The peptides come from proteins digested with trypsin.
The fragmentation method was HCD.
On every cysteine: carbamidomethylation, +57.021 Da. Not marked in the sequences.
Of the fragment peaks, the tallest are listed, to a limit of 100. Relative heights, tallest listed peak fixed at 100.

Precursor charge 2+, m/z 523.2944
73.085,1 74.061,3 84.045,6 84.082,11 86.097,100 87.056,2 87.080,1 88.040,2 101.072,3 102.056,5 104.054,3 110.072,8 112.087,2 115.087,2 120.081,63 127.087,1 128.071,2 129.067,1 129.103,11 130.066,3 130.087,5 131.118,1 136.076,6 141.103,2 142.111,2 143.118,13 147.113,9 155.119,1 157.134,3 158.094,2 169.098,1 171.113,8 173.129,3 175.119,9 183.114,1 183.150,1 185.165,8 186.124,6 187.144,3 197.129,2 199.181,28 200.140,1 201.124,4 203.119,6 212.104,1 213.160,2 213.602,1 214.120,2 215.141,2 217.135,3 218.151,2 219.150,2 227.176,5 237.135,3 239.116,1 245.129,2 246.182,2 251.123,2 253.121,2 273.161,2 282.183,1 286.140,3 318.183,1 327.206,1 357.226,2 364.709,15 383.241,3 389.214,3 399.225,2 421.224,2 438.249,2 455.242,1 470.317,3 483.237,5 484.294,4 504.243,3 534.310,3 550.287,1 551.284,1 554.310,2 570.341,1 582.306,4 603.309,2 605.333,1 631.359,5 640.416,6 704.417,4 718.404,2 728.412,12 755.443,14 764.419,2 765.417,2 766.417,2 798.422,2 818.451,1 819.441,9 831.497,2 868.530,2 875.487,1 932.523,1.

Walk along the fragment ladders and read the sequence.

The precursor ion at m/z 523.2944 carries charge 2+, so its neutral mass is 1044.574 Da.

From the C-terminus, the y series, with water plus one proton (19.018) as its origin:
y1 147.113: +128.095 = K
y2 246.182: +99.069 = V
y3 383.241: +137.059 = H
y4 484.294: +101.053 = T
y5 631.359: +147.065 = F
y6 728.412: +97.053 = P
y7 875.487: +147.075 = F
Remainder from the last y ion to MH+: 170.09 = possibly A + V, or G + L/I (order not shown)

b series, N-terminal residue first, counted from a proton (1.007):
b2 171.113: +170.106 = possibly A + V, or G + L/I (order not shown)
b3 318.183: +147.070 = F

Partial sequence: [170.106 Da]FPFTHVK.

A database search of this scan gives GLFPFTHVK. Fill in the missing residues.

Gap 170.106 -> GL (170.106)
Calculated mass 1044.576 Da; observed 1044.574 Da.

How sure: near certain, 99%
Matched peaks: 86.097 [immonium L/I]; 120.081 [immonium F]; 364.709 [y6++]; 143.118 [a2]; 728.412 [y6]; 84.082 [immonium K-NH3]; 129.103 [y1-H2O]; 147.113 [y1]; 110.072 [immonium H]; 171.113 [b2]; 130.087 [y1-NH3]; 483.237 [internal PFTH]; 631.359 [y5]; 582.306 [internal PFTHV]; 484.294 [y4]; 217.135 [internal FP-CO]; 237.135 [internal HV]; 74.061 [immonium T]; 383.241 [y3]; 438.249 [y7++]; 246.182 [y2]; 245.129 [internal FP]; 239.116 [internal TH]; 875.487 [y7]; 318.183 [b3]